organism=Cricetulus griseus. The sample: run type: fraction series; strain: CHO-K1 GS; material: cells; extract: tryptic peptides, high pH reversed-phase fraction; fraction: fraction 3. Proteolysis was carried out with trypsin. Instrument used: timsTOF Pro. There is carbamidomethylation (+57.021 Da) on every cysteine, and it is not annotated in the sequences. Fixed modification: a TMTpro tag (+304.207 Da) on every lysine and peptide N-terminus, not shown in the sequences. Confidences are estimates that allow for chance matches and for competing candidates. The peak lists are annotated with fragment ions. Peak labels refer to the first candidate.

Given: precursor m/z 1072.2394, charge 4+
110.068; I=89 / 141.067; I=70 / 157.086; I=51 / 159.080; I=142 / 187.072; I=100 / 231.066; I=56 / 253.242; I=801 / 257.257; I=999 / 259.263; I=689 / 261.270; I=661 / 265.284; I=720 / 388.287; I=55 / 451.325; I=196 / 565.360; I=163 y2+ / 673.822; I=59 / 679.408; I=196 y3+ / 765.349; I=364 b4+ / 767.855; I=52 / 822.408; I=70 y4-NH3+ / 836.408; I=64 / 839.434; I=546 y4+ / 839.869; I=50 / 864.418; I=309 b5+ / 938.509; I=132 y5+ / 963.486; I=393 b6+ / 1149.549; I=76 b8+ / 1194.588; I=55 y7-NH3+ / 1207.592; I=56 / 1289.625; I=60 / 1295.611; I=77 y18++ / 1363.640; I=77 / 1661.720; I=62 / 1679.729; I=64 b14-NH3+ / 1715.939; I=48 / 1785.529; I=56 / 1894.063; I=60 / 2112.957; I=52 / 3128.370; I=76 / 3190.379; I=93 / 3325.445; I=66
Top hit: CGENVVGEGTGCTAMDQVFHVNCFTCIVCNNK (good)
Modifications: only the fixed ones
Precursor error: -3.6 ppm
Share of listed intensity explained: 31%
Bond coverage: 9 of 31
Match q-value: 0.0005
Observed mass: 4284.928 Da
Residues the ladder does not order: C1-N4, G7-E8, G9-A14, M15-I27, N31-K32